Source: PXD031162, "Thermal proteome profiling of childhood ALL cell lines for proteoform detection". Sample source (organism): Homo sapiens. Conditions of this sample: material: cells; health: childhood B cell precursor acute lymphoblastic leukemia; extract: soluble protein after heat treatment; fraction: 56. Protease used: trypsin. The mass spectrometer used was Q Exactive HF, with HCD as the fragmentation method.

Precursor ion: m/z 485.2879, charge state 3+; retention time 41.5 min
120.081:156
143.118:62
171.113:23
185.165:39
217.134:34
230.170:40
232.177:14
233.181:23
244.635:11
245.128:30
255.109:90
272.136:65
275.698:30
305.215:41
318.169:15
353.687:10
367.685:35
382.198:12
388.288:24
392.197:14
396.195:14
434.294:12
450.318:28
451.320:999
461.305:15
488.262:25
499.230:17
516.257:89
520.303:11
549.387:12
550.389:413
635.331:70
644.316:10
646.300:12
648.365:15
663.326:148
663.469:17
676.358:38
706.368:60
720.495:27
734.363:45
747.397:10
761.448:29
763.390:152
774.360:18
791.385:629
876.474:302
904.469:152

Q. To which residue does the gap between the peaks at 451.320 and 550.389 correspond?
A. The difference is 99.069, which corresponds to valine (V), residue mass 99.068.

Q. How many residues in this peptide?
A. 10 residues in total.

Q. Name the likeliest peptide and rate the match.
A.
* DRPFFAGLVK(tmtpro) - confident, 99%

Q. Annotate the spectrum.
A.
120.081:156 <Imm-F>
143.118:62 <internal GL-CO>
171.113:23 <internal GL>
185.165:39 <n/a>
217.134:34 <internal PF-CO>
230.170:40 <n/a>
232.177:14 <n/a>
233.181:23 <n/a>
244.635:11 <n/a>
245.128:30 <internal PF>
255.109:90 <b2-NH3>
272.136:65 <b2>
275.698:30 <y2(2+)>
305.215:41 <cleaved tag>
318.169:15 <n/a>
353.687:10 <n/a>
367.685:35 <b6(2+)>
382.198:12 <n/a>
388.288:24 <n/a>
392.197:14 <internal PFF>
396.195:14 <b7(2+)>
434.294:12 <y1-NH3>
450.318:28 <n/a>
451.320:999 <y1>
461.305:15 <n/a>
488.262:25 <a4>
499.230:17 <b4-NH3>
516.257:89 <b4>
520.303:11 <n/a>
549.387:12 <n/a>
550.389:413 <y2>
635.331:70 <a5>
644.316:10 <n/a>
646.300:12 <b5-NH3>
648.365:15 <n/a>
663.326:148 <b5>
663.469:17 <y3>
676.358:38 <n/a>
706.368:60 <a6>
720.495:27 <y4>
734.363:45 <b6>
747.397:10 <n/a>
761.448:29 <n/a>
763.390:152 <a7>
774.360:18 <b7-NH3>
791.385:629 <b7>
876.474:302 <a8>
904.469:152 <b8>